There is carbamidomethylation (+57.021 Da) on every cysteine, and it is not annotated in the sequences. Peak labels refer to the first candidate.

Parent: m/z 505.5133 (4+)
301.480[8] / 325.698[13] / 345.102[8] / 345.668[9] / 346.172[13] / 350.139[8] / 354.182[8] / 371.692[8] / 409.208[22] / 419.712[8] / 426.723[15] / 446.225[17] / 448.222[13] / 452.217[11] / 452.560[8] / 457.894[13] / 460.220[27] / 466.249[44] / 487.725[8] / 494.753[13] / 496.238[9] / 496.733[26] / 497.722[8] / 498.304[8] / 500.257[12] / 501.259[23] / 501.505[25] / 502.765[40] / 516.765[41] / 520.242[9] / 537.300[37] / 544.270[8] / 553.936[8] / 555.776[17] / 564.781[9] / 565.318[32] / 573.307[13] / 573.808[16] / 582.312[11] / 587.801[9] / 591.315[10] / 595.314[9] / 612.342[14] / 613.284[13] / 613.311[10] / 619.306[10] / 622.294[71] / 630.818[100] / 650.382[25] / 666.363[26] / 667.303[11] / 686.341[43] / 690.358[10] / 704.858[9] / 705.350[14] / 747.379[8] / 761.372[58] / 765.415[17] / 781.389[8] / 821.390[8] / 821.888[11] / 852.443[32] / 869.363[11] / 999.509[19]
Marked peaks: b10²⁺ = 630.818; b12²⁺ = 761.372; b8²⁺ = 516.765; b7²⁺ = 460.220; precursor-NH3⁴⁺ isotope = 501.505; precursor-NH3⁴⁺ = 501.259; b9²⁺ isotope = 573.808; y5 = 612.342; b9²⁺ = 573.307; b13-NH3²⁺ isotope = 821.888; y5-NH3 = 595.314; b5²⁺ = 345.668; y6-NH3²⁺ = 371.692; y4 = 498.304; b13-NH3²⁺ = 821.390
Possible peptides:
1) RFDRDQTIIDFNHITK [90%]
Elemental formula: C89H139N27O27 | Theoretical neutral mass: 2018.0334 Da | Mass error: -4.6 ppm | Share of listed intensity explained: 31% | Bond coverage: 7 of 15 | Order not shown by the fragments: R1-D5, Q6-T7, H13-K16

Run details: Organism: Flavobacterium sp. F52. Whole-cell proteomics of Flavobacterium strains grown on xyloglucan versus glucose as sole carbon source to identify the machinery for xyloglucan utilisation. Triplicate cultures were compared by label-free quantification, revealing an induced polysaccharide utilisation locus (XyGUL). Sample details: strain: DSM2064 (UW101); material: whole cells; medium: minimal A medium with glucose. The digestion used trypsin. The instrument used was Orbitrap Fusion.